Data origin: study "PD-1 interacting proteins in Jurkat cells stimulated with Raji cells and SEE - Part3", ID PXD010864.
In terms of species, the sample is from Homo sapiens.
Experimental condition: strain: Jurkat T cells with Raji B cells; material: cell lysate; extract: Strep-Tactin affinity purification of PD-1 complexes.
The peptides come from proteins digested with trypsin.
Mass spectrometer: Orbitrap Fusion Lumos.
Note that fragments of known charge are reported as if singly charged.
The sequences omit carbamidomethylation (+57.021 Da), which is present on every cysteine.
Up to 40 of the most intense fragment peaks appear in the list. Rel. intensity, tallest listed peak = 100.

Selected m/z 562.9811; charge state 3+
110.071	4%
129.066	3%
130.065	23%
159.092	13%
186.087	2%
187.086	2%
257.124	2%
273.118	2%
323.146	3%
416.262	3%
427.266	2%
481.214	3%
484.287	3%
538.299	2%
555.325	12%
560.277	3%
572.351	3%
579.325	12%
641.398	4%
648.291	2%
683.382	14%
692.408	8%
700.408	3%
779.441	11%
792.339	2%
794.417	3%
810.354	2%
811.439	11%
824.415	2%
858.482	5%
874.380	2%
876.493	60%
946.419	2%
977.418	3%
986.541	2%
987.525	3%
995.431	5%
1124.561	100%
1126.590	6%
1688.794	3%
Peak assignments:
y3 +QIR 416.262
y4 +Y 579.325
y5 +L 692.408
y6 +S 779.441
y7 +P 876.493
b4 427.266
b5 +G 484.287
b6 +A 555.325
b7 +Q 683.382
b8 +Q 811.439
y7-H2O 858.482
y8-H2O 986.541
y8-NH3 987.525
b6-NH3 538.299
b8-NH3 794.417
int(GA) 129.066
int(QG) 186.087
int(QQ) 257.124
Putative peptide: KAVQGAQQPSLYQIR, near certain, 99%
Modifications: none; Calculated monoisotopic mass: 1685.9213 Da; Precursor error: +0.1 ppm; Bond coverage: 9 of 14; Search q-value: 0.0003; Species: Homo sapiens; Neutral mass: 1685.921 Da